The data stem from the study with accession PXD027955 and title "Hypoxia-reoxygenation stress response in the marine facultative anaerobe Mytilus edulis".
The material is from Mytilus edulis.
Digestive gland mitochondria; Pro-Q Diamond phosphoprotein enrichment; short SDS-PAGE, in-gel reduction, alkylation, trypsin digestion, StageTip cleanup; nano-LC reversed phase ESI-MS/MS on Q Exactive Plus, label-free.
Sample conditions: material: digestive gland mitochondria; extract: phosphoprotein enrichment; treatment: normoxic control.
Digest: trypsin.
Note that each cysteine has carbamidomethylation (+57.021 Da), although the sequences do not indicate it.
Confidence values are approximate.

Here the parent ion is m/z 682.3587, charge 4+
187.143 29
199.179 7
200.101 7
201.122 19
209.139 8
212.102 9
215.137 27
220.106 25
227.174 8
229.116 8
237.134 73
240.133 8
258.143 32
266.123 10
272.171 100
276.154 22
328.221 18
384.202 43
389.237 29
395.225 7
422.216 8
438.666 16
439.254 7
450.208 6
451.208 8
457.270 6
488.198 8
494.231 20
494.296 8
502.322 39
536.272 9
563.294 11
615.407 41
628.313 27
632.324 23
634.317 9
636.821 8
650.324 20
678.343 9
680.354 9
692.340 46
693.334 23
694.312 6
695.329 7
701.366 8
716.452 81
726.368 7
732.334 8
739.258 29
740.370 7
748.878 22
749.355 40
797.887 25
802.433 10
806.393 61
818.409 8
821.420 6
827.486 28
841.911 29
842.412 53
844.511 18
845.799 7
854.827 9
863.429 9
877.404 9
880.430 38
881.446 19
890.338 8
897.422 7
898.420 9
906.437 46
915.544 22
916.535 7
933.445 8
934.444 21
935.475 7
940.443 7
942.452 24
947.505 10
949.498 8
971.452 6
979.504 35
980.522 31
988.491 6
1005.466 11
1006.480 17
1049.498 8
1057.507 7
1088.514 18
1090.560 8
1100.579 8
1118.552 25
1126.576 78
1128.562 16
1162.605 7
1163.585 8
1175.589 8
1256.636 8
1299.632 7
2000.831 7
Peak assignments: 276.15 y2+ +EK; 389.24 y3+ +I; 502.32 y4+ +L; 615.41 y5+ +L; 716.45 y6+ +T; 844.51 y7+ +Q; 915.54 y8+ +A; 212.10 b2+ +NP; 450.21 b4+ +TH; 563.29 b5+ +L; 749.36 b7+ +AD; 877.40 b8+ +Q; 1005.47 b9+ +Q; 1118.55 b10+ +I; 628.31 b11++ +H; 692.34 b12++ +Q; 748.88 b13++ +I; 806.39 b14++ +D; 841.91 b15++ +A; 906.44 b16++ +E; 258.14 y2-H2O+; 827.49 y7-NH3+; 980.52 y17-H2O++; 732.33 b7-NH3+; 494.23 b9-H2O++; 740.37 b13-NH3++; 797.89 b14-NH3++; 897.42 b16-H2O++; 933.45 b17-NH3++; 422.22 a4+; 1090.56 a10+; 187.14 internal-TL-CO; 199.18 internal-LL-CO; 200.10 internal-AQ; 201.12 internal-ID-CO; 215.14 internal-TL; 227.17 internal-LL; 229.12 internal-ID; 266.12 internal-HQ; 328.22 internal-TLL; 842.41 b15++ isotope
Top candidate: NPTHLADQQIHQIDAEAQTLLIEK
Confidence: near certain, 99%
Modified residues: none | Mass error: +0.8 ppm | Share of listed intensity explained: 51% | From protein: Acidic fibroblast growth factor intracellular-binding protein,Acidic fibroblast growth factor intracellular-binding protein B (MEDL_15292, A0A8S3QYA7) | Species: Mytilus edulis | Measured neutral mass: 2725.406 Da | Order taken from the database: N1-P2, T3-H4, A6-D7, E23-K24